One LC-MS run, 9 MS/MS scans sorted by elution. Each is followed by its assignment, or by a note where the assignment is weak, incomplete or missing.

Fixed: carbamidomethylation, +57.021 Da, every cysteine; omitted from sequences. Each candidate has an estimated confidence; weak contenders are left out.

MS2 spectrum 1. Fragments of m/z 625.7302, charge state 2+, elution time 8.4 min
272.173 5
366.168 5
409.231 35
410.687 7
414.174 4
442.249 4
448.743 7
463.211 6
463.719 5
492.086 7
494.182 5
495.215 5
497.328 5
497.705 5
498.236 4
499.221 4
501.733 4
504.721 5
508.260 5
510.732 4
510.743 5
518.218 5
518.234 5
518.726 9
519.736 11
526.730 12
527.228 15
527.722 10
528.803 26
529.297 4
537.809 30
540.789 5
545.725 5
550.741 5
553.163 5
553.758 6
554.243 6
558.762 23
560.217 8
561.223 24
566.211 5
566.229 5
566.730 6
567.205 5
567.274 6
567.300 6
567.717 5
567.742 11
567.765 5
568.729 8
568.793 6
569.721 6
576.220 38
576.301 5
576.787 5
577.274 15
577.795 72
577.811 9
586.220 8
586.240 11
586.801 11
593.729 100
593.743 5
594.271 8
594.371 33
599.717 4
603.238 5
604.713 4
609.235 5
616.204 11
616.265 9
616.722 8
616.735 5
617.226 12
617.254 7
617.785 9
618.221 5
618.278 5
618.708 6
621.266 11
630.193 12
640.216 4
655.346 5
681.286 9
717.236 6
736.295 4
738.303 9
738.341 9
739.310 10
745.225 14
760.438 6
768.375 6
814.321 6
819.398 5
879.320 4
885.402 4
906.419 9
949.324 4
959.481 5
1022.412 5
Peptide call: RDY[Phospho]DDM[Oxidation]SPR
ID confidence: 0.90
What each peak is: 272.173: y2, 593.729: prec-CH4SO^2+, 616.722: prec-H2O^2+, 617.226: prec-NH3^2+, 621.266: y5, 630.193: b4, 736.295: y6, 745.225: b5

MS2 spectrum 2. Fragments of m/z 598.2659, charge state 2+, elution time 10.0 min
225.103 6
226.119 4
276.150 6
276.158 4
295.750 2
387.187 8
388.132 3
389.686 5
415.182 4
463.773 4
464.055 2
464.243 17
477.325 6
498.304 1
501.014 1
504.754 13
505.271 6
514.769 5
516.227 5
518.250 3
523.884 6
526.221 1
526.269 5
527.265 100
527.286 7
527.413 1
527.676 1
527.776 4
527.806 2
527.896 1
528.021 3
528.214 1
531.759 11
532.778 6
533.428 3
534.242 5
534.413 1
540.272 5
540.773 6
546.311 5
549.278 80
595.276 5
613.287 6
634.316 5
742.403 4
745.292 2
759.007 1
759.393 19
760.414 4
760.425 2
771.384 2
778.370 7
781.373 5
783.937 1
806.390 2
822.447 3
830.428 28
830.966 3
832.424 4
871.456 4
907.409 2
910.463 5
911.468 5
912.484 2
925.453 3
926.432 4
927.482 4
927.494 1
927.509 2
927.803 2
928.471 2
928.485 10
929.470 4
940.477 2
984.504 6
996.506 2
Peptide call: S[Phospho]TPAPKEEEK
ID confidence: 0.95
What each peak is: 276.158: y2, 387.187: y3-H2O, 464.243: y8^2+, 514.769: y9^2+, 516.227: y4-H2O, 534.242: y4, 549.278: prec-H3PO4^2+, 613.287: internal PKEEE, 759.393: y6, 830.428: y7, 910.463: y8-NH3, 911.468: y8-NH3 isotope, 927.482: y8

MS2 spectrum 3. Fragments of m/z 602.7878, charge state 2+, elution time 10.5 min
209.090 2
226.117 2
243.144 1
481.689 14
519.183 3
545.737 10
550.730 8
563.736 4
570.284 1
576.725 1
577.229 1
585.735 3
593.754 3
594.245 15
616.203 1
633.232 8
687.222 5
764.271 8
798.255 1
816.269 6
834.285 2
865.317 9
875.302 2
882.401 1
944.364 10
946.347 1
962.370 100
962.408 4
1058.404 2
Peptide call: KNPVTSTY[Phospho]SK
ID confidence: 0.25
Lower-ranked matches: KNPVTSTYS[Phospho]K 0.15; KNPVTS[Phospho]TYSK 0.10; KNPVTST[Phospho]YSK 0.05
What each peak is (top candidate): 226.117: b2-NH3, 243.144: b2, 962.408: y8

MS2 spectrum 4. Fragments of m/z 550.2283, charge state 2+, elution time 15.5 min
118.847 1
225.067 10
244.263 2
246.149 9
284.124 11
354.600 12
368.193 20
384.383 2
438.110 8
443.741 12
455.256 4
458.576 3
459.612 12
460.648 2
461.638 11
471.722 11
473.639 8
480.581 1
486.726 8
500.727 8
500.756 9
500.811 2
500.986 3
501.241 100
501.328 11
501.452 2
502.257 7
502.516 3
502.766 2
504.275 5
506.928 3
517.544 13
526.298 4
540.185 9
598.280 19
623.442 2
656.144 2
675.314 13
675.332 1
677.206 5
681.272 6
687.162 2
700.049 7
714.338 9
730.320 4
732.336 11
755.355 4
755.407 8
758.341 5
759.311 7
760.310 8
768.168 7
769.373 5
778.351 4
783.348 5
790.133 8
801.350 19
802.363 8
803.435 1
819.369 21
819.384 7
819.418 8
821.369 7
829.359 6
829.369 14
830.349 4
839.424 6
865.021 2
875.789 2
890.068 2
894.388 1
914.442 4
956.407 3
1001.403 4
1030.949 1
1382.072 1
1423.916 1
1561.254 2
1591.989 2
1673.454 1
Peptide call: S[Phospho]LSGSSPCPK
ID confidence: 0.98
What each peak is: 501.241: y4, 598.280: b7-H3PO4, 675.314: y6, 714.338: y7-H2O, 732.336: y7, 801.350: y8-H2O, 819.369: y8, 914.442: y9-H2O

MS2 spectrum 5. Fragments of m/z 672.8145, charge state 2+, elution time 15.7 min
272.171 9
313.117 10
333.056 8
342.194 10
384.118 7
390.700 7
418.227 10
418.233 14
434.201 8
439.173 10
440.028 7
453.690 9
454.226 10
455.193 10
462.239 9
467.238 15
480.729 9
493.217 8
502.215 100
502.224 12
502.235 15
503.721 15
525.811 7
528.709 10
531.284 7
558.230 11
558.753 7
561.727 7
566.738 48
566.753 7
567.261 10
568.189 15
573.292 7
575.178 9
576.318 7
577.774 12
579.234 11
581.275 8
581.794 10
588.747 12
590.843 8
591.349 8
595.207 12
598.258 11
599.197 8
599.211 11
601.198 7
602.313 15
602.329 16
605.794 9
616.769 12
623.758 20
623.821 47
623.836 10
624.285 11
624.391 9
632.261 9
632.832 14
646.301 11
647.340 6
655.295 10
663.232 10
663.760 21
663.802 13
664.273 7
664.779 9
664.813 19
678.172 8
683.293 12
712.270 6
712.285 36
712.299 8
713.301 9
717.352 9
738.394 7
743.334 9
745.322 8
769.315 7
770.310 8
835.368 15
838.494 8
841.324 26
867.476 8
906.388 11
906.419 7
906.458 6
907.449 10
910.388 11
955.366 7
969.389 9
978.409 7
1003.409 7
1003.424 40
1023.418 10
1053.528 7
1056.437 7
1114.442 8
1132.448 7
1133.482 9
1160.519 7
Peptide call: LVEPHS[Phospho]PSPSSK
ID confidence: 0.98
What each peak is: 418.227: y4, 453.690: y8^2+, 455.193: b8-H2O^2+, 493.217: y9-H2O^2+, 502.215: y9^2+, 503.721: b9-H2O^2+, 558.230: y10-NH3^2+, 566.738: y10^2+, 576.318: b5, 602.313: y6, 623.821: prec-H3PO4^2+, 663.802: prec-H2O^2+, 769.315: y7, 906.388: y8, 1003.424: y9, 1114.442: y10-H2O, 1132.448: y10

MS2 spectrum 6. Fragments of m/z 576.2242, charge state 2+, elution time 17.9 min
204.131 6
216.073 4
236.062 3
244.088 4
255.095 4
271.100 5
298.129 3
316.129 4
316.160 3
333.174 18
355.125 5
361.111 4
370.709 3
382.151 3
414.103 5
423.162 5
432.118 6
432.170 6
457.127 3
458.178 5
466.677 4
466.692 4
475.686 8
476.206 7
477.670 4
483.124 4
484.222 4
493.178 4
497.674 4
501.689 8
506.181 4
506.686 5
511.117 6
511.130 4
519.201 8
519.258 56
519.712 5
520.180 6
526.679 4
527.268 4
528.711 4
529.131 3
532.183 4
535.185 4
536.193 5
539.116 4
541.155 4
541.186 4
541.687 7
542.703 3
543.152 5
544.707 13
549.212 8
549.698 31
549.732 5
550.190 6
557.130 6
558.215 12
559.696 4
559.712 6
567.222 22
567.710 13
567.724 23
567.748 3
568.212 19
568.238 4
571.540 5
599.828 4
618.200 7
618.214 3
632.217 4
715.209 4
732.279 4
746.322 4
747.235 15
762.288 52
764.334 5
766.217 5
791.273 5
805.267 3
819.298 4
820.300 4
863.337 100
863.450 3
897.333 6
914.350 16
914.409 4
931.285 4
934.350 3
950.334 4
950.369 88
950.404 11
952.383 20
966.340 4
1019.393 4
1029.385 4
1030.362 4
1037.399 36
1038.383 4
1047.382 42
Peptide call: NSSTY[Phospho]WEGK
ID confidence: 0.99
What each peak is: 204.131: y2, 271.100: b3-H2O, 316.129: internal WE, 333.174: y3, 414.103: internal STY[Phospho]-H2O, 423.162: y6-H2O^2+, 432.118: internal STY[Phospho], 432.170: y6^2+, 466.677: y7-H2O^2+, 475.686: y7^2+, 519.201: y8^2+, 519.258: y4, 567.222: prec-H2O^2+, 567.710: prec-NH3^2+, 567.724: prec-H2O^2+ isotope, 618.200: internal STY[Phospho]W, 762.288: y5, 863.337: y6, 931.285: b7-NH3, 950.369: y7, 1019.393: y8-H2O, 1037.399: y8

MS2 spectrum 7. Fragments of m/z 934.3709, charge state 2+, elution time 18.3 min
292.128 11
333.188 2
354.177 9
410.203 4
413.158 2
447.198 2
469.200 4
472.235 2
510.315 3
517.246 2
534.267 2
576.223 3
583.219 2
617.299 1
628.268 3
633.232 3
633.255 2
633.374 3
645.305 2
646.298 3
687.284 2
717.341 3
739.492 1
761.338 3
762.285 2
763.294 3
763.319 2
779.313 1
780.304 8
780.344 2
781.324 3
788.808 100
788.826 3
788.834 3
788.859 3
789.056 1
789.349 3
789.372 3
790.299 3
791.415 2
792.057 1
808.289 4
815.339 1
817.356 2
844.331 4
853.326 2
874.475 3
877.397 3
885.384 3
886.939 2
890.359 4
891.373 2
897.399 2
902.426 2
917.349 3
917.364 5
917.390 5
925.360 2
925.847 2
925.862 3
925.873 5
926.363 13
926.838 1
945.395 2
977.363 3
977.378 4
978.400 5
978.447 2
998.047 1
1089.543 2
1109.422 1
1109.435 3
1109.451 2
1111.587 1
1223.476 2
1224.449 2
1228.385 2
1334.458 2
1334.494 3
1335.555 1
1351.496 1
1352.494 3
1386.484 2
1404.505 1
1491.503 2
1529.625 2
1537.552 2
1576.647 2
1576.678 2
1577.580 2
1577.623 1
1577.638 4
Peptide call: YQPQQDMSQEGY[Phospho]GTR
ID confidence: 0.95
What each peak is: 292.128: b2, 333.188: y3, 354.177: internal QPQ, 517.246: b4, 576.223: y4, 628.268: b5-NH3, 633.232: y5, 645.305: b5, 762.285: y6, 780.304: y13-NH3^2+, 788.808: y13^2+, 844.331: y14-NH3^2+, 885.384: prec-H3PO4^2+, 891.373: b7, 925.360: prec-H2O^2+, 925.862: prec-NH3^2+, 977.378: y8, 978.400: b8, 1334.458: y11-NH3, 1351.496: y11

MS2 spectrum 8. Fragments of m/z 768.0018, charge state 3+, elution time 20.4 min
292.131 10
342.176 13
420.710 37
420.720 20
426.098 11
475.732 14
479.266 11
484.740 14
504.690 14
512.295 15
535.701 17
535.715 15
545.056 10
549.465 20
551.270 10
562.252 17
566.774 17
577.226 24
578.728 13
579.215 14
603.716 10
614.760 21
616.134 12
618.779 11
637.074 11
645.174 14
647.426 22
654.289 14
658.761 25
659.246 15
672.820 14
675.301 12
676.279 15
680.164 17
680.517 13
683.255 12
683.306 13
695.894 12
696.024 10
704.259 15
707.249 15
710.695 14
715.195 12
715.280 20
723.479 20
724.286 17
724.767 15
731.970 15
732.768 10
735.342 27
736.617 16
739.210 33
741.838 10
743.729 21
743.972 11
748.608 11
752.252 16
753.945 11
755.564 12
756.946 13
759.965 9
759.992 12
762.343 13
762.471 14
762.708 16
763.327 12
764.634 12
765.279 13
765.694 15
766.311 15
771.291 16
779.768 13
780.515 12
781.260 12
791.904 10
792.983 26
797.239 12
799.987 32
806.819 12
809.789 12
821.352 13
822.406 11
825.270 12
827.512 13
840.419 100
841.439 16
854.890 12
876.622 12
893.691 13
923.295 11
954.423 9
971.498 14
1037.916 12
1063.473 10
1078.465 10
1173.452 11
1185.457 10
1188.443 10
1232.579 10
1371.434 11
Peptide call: RAGSSGNS[Phospho]CITYQPSVSGEHK
ID confidence: 0.30
Lower-ranked matches: RAGSS[Phospho]GNSCITYQPSVSGEHK 0.30; RAGS[Phospho]SGNSCITYQPSVSGEHK 0.30
What each peak is (top candidate): 420.710: y8^2+, 426.098: internal SGNS[Phospho], 475.732: y9-H2O^2+, 484.740: y9^2+, 535.701: b10^2+, 577.226: b11-H2O^2+, 618.779: b12-H3PO4^2+, 658.761: b12-H2O^2+, 659.246: b12-NH3^2+, 735.342: prec-H3PO4^3+, 822.406: y8-H2O, 840.419: y8, 1037.916: y19^2+, 1232.579: y11

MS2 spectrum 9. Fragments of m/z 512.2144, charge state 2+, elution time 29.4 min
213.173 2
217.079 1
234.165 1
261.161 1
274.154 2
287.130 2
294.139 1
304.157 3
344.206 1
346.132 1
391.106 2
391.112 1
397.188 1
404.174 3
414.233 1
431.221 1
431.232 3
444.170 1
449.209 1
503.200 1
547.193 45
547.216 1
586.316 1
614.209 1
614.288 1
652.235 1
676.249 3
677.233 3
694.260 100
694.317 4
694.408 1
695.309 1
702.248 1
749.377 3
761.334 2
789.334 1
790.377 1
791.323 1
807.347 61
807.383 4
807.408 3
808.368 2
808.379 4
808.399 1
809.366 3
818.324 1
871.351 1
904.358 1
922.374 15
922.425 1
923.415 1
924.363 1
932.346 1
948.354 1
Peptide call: TDLFY[Phospho]ER
ID confidence: 0.99
What each peak is: 217.079: b2, 261.161: internal LF, 287.130: y2-NH3, 304.157: y2, 391.106: internal FY[Phospho], 404.174: y5^2+, 503.200: prec-H2O^2+, 547.193: y3, 676.249: y4-H2O, 677.233: y4-NH3, 694.260: y4, 702.248: b5-H2O, 789.334: y5-H2O, 807.347: y5, 904.358: y6-H2O, 922.374: y6

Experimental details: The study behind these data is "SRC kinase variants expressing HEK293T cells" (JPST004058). In terms of species, the sample is from Homo sapiens. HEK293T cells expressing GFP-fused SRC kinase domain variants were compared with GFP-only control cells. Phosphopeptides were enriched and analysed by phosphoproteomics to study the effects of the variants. Sample conditions: strain: HEK293T; material: cell lysate; extract: TiO2 phosphopeptide enrichment. Proteins were subjected to digestion with trypsin.